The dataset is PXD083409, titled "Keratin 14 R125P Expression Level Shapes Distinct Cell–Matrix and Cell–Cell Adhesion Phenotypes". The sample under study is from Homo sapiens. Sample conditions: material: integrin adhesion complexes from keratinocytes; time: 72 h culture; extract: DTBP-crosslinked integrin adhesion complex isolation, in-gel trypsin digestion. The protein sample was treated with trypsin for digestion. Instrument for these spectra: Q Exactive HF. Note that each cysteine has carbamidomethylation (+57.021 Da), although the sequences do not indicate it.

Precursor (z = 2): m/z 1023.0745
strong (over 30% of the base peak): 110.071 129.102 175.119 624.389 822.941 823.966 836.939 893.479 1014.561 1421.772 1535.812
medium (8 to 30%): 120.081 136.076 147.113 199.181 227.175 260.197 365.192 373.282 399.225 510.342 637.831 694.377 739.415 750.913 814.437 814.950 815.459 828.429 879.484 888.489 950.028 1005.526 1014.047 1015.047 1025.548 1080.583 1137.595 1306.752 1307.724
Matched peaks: {"y1 +K": 147.113, "y2 +L": 260.197, "y3 +I": 373.282, "y4 +H": 510.342, "y5 +N": 624.389, "y6 +N(deam)": 739.415, "y14++": 823.966, "b2 +IL": 227.175, "b4 +GD": 399.225, "b10": 1080.583, "b12 +LL": 1306.752, "b13 +N(deam)": 1421.772, "b14 +N": 1535.812, "b15++ +H": 836.939, "b16++ +I": 893.479, "b17++ +L": 950.028, "y1-H2O": 129.102, "y14-NH3++": 815.459, "b15-NH3++": 828.429, "a2": 199.181, "precursor-NH3++": 1014.561, "internal NHI": 365.192, "Imm-H": 110.071}
Best hit: ILGDPEALRDLLN(deam)NHILK
Reliability: 98%
Other possibilities: none in contention
PTMs: deamidation on N13
Chemical formula: C91H153N25O28
Monoisotopic mass: 2044.1317 Da
Mass error: +1.3 ppm
Intensity explained: 69%
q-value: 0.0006
Protein match: Transforming growth factor-beta-induced protein ig-h3 (TGFBI, Q15582)
Residues: 296-313
Taxon: Homo sapiens